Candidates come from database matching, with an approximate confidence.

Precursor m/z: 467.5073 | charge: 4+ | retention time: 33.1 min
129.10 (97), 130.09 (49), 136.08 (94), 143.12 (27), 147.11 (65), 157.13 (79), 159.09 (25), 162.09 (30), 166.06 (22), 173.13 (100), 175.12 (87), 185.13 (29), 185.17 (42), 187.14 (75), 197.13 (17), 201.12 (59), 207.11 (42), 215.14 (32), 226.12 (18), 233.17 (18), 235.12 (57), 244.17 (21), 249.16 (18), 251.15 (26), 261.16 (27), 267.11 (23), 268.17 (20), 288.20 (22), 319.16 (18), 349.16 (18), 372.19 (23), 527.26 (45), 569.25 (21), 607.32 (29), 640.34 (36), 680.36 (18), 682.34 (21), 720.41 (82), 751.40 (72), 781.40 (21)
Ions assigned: y1 +K (147.11); y2 +N (261.16); y4 +HE (527.26); y5 +L (640.34); y1-H2O (129.10); y1-NH3 (130.09); y3-H2O (372.19); y13-H2O^2 (751.40); a2 (207.11); internal PHN (349.16); internal PHNYG (569.25); internal PHNYGL (682.34); Y immonium (136.08)
Proposed sequence: FSLVPHNYGLVLHENK (90%)
Elemental formula: C87H131N23O23; Calculated mass: 1865.9788 Da; Share of listed intensity explained: 38%; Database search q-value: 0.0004; Protein match: Niban apoptosis regulator 2 (NIBAN2, H0WBG8); Organism: Cavia porcellus; Residues the ladder does not order: F1-V11, H13-E14

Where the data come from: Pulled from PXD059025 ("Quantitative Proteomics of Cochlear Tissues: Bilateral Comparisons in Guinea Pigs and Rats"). The study covers Rattus norvegicus and Cavia porcellus. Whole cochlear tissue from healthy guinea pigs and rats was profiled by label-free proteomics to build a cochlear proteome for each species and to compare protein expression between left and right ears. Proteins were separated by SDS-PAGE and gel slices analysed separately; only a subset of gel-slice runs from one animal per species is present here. The peptides come from proteins digested with trypsin. Note that the data were acquired on Q Exactive with HCD fragmentation.